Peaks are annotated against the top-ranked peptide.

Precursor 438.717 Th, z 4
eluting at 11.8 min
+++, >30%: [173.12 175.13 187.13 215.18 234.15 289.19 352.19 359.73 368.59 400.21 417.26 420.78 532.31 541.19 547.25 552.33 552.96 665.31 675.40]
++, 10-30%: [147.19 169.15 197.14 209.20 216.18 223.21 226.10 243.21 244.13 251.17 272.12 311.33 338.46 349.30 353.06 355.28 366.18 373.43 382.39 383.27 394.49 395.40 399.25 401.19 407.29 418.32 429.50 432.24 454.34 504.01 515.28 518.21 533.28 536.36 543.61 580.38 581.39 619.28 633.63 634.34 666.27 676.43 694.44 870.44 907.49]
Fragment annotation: 147.19 is y1 +K; 234.15 is y2 +S; 349.30 is y3 +D; 175.13 is y3^2+; 665.31 is y6 +SND; 907.49 is y8 +NK; 454.34 is y8^2+; 552.33 is y10^2+ +PV; 368.59 is y10^3+; 547.25 is y14^3+; 243.21 is b2 +LE; 215.18 is a2; 504.01 is y9^2+ or y13^3+; 666.27 is y6 M+1
Top hit: LEDKYPVNKSNDDSK
ID confidence: very strong, 99%
Modifications: none
Molecular formula: C74H118N20O29
Calculated mass: 1750.8374 Da
Share of listed intensity explained: 25%
Bond coverage: 8 of 14
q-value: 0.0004
Protein's organism: Ruminiclostridium cellulolyticum
Neutral mass: 1750.839 Da
Residues the ladder does not order: D3-Y5, P6-V7, N8-K9, S10-D12

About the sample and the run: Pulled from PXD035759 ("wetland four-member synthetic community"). Experimental condition: organism: Ruminiclostridium cellulolyticum + Desulfovibrio vulgaris + Methanospirillum hungatei + Methanosaeta concilii; strain: H10 + Hildenborough + JF-1 + GP6; material: cells (quad-culture cell pellet); medium: modified VM medium with 10 g/L cellulose. Proteolysis: trypsin. Instrument: LTQ Orbitrap Elite; fragmentation: HCD. Low-resolution MS/MS; allow 0.5 m/z on fragment masses.